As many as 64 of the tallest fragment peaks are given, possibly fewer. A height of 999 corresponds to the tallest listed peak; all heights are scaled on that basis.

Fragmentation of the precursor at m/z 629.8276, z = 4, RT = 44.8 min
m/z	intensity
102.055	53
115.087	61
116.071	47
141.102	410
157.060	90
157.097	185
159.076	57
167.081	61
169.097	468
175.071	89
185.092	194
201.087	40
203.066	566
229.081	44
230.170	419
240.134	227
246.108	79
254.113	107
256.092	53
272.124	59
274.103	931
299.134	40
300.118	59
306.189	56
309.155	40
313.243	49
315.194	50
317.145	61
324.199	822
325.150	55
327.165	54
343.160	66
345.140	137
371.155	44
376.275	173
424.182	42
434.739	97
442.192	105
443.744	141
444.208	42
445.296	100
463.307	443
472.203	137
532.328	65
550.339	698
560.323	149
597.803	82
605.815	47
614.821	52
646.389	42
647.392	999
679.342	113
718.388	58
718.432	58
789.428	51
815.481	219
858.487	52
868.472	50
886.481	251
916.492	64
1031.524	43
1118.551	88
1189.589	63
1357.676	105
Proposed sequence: SDAAPAASDSK(+229.16)PSSAEPAPSSK(+229.16) 90%
PTMs: a TMT 6/10/11-plex tag on K11 and a TMT 6/10/11-plex tag on K22
Chemical formula: C100[13C]8H176N26[15N]2O40
Calculated monoisotopic mass: 2515.2808 Da
Error: +0.2 ppm
Matched intensity: 81%
Taxon: Mus musculus
Measured neutral mass: 2515.281 Da
Order not fixed by the main ion series: S1-D2, A6-E16
Ion assignments: 102.055 is immonium E | 141.102 is AP-CO internal | 157.097 is PS-CO internal | 159.076 is AS internal | 167.081 is PS-H2O internal | 169.097 is AP internal | 175.071 is a2 | 185.092 is PS internal | 201.087 is AE internal | 203.066 is b2 | 230.170 is intact tag | 240.134 is AAP internal | 246.108 is a3 | 254.113 is PSS-H2O internal | 256.092 is b3-H2O | 272.124 is PSS internal | 274.103 is b3 | 315.194 is y4-H2O²⁺ | 317.145 is a4 | 324.199 is y4²⁺ | 327.165 is PAAS internal | 343.160 is PSSA internal | 345.140 is b4 | 376.275 is y1 | 424.182 is b5-H2O | 442.192 is b5 | 445.296 is y2-H2O | 463.307 is y2 | 472.203 is PSSAE internal | 532.328 is y3-H2O | 550.339 is y3 | 560.323 is DSK(+229.16) internal | 647.392 is y4 | 718.432 is y5 | 815.481 is y6

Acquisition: The material is from Mus musculus. Conditions of this sample: material: primary lung fibroblasts; tmt channels: control, hypoosmotic, hyperosmotic, low temperature, high temperature (duplicates) mixed in one run. Digestion protease: trypsin. Note that the data were acquired on Q Exactive with HCD fragmentation.